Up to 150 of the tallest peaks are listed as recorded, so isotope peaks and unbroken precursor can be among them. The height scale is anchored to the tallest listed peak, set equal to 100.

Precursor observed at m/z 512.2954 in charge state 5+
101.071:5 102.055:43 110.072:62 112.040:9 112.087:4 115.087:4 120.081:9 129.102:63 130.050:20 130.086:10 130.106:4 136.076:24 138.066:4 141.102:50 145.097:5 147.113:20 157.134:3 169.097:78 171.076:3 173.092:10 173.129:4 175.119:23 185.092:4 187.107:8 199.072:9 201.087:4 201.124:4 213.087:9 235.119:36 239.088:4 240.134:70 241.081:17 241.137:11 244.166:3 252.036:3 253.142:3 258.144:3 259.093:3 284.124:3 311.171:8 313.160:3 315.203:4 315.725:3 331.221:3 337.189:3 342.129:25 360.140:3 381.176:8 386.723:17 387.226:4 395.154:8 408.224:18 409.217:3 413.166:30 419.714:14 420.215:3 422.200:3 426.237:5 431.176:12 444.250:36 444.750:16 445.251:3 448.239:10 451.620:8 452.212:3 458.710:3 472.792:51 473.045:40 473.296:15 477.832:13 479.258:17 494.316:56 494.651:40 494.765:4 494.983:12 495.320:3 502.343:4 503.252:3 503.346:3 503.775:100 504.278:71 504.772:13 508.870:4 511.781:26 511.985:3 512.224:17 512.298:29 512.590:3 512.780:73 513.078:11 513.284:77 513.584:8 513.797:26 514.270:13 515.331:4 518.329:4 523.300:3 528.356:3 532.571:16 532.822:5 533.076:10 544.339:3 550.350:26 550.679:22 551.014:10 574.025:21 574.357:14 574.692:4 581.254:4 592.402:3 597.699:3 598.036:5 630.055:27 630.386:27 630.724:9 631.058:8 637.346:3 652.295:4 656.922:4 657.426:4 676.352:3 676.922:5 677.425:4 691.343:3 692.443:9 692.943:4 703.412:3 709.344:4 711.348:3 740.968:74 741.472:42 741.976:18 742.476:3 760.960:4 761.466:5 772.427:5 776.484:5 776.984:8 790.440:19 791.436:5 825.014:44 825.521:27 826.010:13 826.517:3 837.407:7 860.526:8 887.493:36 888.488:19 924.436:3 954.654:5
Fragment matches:
| m/z | ion |
|---|---|
| 102.06 | a1 |
| 112.09 | immonium R-NH3 |
| 129.10 | y1-H2O |
| 130.05 | b1 |
| 130.09 | y1-NH3 |
| 130.11 | y1-H2O 13C |
| 147.11 | y1 |
| 240.13 | APA internal |
| 241.08 | b2-H2O |
| 241.14 | APA internal 13C |
| 259.09 | b2 |
| 311.17 | APAA internal |
| 315.73 | y5^2 |
| 337.19 | PAAP internal |
| 342.13 | b3-H2O |
| 360.14 | b3 |
| 408.22 | PAAPA internal |
| 413.17 | b4-H2O |
| 426.24 | PAEK internal |
| 431.18 | b4 |
| 477.83 | y8^2 |
| 479.26 | PAAPAA internal |
| 494.32 | y13^3 |
| 494.65 | y13^3 13C |
| 494.98 | y13^3 13C2 |
| 495.32 | y13^3 13C3 |
| 502.34 | y4 |
| 503.35 | y4 13C |
| 512.30 | precursor^5 |
| 528.36 | y9^2 |
| 550.35 | y15^3 |
| 574.03 | y16^3 |
| 574.36 | y16^3 13C |
| 574.69 | y16^3 13C2 |
| 581.25 | b6-H2O |
| 592.40 | y10^2 |
| 597.70 | y17^3 |
| 598.04 | y17^3 13C |
| 630.06 | y18^3 |
| 630.39 | y18^3 13C |
| 630.72 | y18^3 13C2 |
| 631.06 | y18^3 13C3 |
| 652.30 | b7-H2O |
| 656.92 | y11^2 |
| 657.43 | y11^2 13C |
| 692.44 | y12^2 |
| 692.94 | y12^2 13C |
| 740.97 | y13^2 |
| 741.47 | y13^2 13C |
| 741.98 | y13^2 13C2 |
| 742.48 | y13^2 13C3 |
| 776.48 | y14^2 |
| 776.98 | y14^2 13C |
| 825.01 | y15^2 |
| 825.52 | y15^2 13C |
| 860.53 | y16^2 |
| 954.65 | y8 |
Proposed sequence: (ac)-SETAPAAPAAPAPAEKTPVKKKARK
Conf.: secure
Not ruled out: -
Modifications: acetylation on the N-terminus
Elemental formula: C113H193N33O34
Precursor mass error: +0.7 ppm
Share of listed intensity explained: 42%
Backbone bonds with an ion: 18 of 24
Source protein: Histone H1.4 (H1-4, P10412)
Organism: Homo sapiens
Stretches of unproven order: P5-A7, P18-K20, K22-R24

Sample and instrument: Biological source: Homo sapiens. Protein cleavage by trypsin. Dissociation method: HCD.